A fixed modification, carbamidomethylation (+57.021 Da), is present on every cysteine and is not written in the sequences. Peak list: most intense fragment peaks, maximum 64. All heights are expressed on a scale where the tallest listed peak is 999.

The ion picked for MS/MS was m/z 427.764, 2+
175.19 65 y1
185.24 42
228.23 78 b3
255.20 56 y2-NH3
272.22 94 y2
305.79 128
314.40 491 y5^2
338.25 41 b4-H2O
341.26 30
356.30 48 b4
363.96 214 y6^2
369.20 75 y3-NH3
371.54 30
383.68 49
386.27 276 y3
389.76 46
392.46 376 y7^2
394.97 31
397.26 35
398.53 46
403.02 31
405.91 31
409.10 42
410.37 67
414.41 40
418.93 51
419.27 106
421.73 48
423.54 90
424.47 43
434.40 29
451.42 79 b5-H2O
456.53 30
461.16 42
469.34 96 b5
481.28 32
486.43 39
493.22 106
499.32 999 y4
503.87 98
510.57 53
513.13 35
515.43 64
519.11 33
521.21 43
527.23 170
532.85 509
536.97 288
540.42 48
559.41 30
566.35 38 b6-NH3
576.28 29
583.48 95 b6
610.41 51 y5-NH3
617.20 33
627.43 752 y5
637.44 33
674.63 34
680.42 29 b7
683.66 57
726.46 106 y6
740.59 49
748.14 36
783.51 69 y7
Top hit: AGVKINPR, firm, 99%
Mods: none; Intensity explained: 59%; Protein match: Glutamate dehydrogenase 1, mitochondrial (GLUD1, A0A6J0ULL7); Residues: 182-189; Species: Pogona vitticeps; Precursor neutral mass: 853.513 Da; Order not shown by the fragments: none

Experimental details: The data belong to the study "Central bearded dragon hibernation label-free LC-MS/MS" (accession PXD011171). Taxon: Pogona vitticeps. Cleavage enzyme: trypsin. Instrument = Orbitrap Fusion Lumos. Fragment masses are of low resolution, good to about 0.5 m/z.